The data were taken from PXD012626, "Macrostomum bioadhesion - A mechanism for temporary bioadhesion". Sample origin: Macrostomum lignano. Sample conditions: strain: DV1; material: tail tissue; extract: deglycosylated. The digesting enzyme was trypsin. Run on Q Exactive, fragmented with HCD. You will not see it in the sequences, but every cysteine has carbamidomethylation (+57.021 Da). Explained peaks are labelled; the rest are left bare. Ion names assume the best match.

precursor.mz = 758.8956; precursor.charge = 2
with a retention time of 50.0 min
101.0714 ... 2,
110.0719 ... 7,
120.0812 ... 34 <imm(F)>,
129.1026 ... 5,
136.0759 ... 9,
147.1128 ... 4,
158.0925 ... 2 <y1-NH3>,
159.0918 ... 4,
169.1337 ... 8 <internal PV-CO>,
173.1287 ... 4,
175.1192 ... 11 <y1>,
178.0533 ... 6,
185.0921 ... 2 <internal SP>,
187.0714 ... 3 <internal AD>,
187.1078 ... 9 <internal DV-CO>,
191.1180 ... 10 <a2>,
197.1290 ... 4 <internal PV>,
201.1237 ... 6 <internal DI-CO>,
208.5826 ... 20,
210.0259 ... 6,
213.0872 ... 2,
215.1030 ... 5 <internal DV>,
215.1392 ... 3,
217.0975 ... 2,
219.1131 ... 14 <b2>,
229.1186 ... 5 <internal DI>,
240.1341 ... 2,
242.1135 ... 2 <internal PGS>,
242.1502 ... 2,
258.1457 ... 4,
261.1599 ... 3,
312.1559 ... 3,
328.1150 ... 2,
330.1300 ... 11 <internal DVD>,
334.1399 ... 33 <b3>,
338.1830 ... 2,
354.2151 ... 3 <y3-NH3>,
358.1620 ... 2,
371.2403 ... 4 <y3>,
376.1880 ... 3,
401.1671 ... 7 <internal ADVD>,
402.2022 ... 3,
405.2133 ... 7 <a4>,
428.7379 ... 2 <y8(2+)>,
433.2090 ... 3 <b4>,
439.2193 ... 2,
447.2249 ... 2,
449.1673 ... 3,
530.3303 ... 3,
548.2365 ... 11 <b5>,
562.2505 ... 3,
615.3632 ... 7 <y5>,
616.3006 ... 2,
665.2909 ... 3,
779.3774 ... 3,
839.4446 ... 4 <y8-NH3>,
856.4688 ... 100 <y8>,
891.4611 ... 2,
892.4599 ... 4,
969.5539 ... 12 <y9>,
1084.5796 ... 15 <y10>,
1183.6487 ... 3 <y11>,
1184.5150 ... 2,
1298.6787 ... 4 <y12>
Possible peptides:
* FADVDIPGSPFPVR 99%
Modified residues: none; Elemental formula: C71H105N17O20; Cleavages seen: 8 of 13; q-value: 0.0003; Neutral mass: 1515.777 Da; Order taken from the database: F1-A2, P7-S9, P10-F11, P12-V13
Probably mixed in: DPDLSHLLPVDGNTDELYEK, charge 3, m/z 757.37; its peaks: y1 147.1128, b2 213.0872, b3 328.1150, y3 439.2193, b6 665.2909, b8 891.4611